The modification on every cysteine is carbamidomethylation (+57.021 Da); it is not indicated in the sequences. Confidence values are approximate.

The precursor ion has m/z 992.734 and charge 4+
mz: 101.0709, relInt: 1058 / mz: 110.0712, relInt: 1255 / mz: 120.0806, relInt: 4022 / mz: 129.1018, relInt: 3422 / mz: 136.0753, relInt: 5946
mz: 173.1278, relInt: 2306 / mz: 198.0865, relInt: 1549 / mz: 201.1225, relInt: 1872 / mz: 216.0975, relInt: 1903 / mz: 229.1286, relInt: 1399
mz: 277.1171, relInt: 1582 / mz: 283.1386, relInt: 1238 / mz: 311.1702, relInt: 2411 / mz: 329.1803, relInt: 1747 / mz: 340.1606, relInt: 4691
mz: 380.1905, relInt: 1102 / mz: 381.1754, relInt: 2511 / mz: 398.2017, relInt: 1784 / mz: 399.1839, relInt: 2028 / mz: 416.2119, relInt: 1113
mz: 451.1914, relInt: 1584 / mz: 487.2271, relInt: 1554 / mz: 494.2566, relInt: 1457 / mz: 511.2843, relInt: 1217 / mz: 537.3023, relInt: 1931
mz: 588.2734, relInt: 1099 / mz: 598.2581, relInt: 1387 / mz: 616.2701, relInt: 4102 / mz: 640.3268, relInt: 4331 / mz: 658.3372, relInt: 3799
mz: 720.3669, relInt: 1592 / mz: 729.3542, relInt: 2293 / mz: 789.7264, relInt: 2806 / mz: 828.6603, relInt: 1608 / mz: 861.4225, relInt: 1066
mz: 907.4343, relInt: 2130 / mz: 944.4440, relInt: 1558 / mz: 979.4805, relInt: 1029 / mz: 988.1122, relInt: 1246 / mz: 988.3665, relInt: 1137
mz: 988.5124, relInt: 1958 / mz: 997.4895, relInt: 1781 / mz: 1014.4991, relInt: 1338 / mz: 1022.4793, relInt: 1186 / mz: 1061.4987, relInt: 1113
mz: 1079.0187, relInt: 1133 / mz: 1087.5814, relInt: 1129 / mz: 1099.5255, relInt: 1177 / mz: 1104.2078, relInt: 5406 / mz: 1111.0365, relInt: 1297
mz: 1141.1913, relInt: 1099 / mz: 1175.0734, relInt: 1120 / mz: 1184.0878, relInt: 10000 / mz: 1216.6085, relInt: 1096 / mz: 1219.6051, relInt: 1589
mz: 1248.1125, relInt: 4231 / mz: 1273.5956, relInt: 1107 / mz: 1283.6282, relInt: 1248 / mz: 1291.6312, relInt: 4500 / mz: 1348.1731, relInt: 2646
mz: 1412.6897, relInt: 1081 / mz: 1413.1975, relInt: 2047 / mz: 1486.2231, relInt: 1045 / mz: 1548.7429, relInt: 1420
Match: QSISLEPGGQFELSGAPLETLHQTCAEVNSHLYQVK - probable, 90%
Formula: C173H271N47O58S | Calculated mass: 3966.9422 Da | Share of listed intensity explained: 78% | Cleavages seen: 18 of 35 | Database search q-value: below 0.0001 | Measured neutral mass: 3966.907 Da
Peak labels: y(20)^2+ = 1184.0878, immonium Y = 136.0753, y(30)^3+ = 1104.2078, internal PGGQ = 340.1606, y(23)^2+ = 1291.6312, b(6)-H2O = 640.3268, y(22)^2+ = 1248.1125, internal PGGQFE = 616.2701, immonium F = 120.0806, b(6) = 658.3372, y(1)-H2O = 129.1018, y(20)^3+ = 789.7264, y(24)^2+ = 1348.1731, b(3)-H2O = 311.1702, internal SI-CO = 173.1278, y(15)^2+ = 907.4343, y(25)^2+ isotope = 1413.1975, b(4)-NH3 = 399.1839, y(8) = 988.5124, y(4) = 537.3023, b(2) = 216.0975, internal SI = 201.1225, b(4)-H2O = 398.2017, b(10) = 997.4895, b(3) = 329.1803, y(21)^2+ = 1219.6051, internal FE = 277.1171, internal PGGQF = 487.2271, b(2)-H2O = 198.0865, y(13) = 1548.7429, y(17)^2+ = 1014.4991, immonium H = 110.0712, b(5)-H2O = 511.2843, y(18)^2+ = 1079.0187, y(9) = 1087.5814, y(20)-H2O^2+ = 1175.0734, b(4) = 416.2119, b(12) = 1273.5956, y(25)^2+ = 1412.6897, y(23)^3+ = 861.4225, a(1) = 101.0709, y(26)^2+ = 1486.2231, b(10)-H2O = 979.4805

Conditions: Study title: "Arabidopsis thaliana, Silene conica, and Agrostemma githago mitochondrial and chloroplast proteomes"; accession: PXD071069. Sample conditions: organism: Arabidopsis thaliana; strain: Col-0; material: purified chloroplasts from rosette leaves; time: about 9 weeks after sowing; medium: potting mix, short day (10 h light); extract: PreOmics iST lysis, S-trap tryptic digest. The sample was digested using trypsin. Instrument: Q Exactive HF; fragmentation: HCD.